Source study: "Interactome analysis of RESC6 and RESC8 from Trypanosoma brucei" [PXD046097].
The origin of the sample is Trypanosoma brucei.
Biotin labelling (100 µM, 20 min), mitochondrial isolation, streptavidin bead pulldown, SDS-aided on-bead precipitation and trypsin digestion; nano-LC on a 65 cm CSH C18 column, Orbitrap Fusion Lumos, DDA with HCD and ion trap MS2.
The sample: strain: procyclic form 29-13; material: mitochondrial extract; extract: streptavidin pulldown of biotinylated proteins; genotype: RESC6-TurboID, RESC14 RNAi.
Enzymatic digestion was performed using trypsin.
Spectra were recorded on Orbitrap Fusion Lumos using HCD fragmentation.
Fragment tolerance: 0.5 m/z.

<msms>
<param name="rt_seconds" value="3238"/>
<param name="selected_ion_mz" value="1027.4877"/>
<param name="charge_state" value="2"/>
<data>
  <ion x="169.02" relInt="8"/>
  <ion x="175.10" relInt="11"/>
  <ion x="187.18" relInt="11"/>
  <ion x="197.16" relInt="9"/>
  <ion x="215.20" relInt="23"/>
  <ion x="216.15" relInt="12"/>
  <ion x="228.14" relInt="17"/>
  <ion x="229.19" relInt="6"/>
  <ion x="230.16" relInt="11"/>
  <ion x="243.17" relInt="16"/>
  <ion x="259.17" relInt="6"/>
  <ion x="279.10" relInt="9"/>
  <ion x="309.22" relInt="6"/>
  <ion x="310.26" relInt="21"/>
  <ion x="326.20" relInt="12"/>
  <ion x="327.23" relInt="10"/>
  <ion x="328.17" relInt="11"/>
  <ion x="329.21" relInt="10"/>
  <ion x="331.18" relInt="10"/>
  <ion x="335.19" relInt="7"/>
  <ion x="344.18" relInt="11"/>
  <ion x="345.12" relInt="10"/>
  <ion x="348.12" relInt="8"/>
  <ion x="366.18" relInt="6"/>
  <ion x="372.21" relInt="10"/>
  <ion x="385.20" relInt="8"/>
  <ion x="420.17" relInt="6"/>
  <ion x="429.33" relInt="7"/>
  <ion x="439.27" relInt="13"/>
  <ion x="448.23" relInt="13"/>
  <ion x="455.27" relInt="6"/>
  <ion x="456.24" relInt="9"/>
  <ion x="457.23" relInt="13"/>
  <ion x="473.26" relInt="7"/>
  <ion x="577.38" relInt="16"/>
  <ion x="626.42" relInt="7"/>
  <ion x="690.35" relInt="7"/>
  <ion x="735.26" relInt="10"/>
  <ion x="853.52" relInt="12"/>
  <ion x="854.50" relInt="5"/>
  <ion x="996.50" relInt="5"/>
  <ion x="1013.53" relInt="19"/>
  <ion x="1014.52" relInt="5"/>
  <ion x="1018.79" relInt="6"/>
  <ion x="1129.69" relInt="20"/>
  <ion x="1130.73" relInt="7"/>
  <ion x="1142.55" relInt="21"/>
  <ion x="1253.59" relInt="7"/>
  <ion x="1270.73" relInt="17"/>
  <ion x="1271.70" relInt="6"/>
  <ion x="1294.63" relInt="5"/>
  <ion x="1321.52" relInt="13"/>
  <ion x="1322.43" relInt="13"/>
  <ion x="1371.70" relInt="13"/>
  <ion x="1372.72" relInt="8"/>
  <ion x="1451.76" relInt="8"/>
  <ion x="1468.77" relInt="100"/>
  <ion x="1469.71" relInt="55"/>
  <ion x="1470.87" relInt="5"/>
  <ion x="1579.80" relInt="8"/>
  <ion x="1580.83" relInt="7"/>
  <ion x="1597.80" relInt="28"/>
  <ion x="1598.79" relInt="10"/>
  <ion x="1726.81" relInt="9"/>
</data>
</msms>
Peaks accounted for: 175.10 (y1 +R), 335.19 (y2 +C[Carbamidomethyl]), 448.23 (y3 +L), 577.38 (y4 +E), 690.35 (y5 +L), 853.52 (y6 +Y), 1013.53 (y7 +C[Carbamidomethyl]), 1142.55 (y8 +E), 1270.73 (y9 +Q), 1371.70 (y10 +T), 1468.77 (y11 +P), 1597.80 (y12 +E), 1726.81 (y13 +E), 215.20 (b2 +LT), 328.17 (b3 +L), 457.23 (b4 +E), 996.50 (y7-NH3), 1253.59 (y9-NH3), 1451.76 (y11-NH3), 1579.80 (y12-H2O), 197.16 (b2-H2O), 310.26 (b3-H2O), 439.27 (b4-H2O), 187.18 (a2), 429.33 (a4), 1018.79 (precursor-H2O++), 854.50 (y6 isotope), 1014.52 (y7 isotope), 1271.70 (y9 isotope), 1372.72 (y10 isotope), 1469.71 (y11 isotope), 1598.79 (y12 isotope)
Candidate: LTLEEPTQEC[Carbamidomethyl]YLELC[Carbamidomethyl]R (0.99)
Mods: carbamidomethylation on C10 and carbamidomethylation on C15
Molecular formula: C87H140N22O31S2
Calculated monoisotopic mass: 2052.9496 Da
Share of listed intensity explained: 63%
Bond coverage: 14 of 15
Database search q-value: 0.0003
Source protein: Large ribosomal subunit protein uL4m (Tb11.02.3810, Q385G8)
Taxon: Trypanosoma brucei
Measured neutral mass: 2052.961 Da
Order not shown by the fragments: L1-T2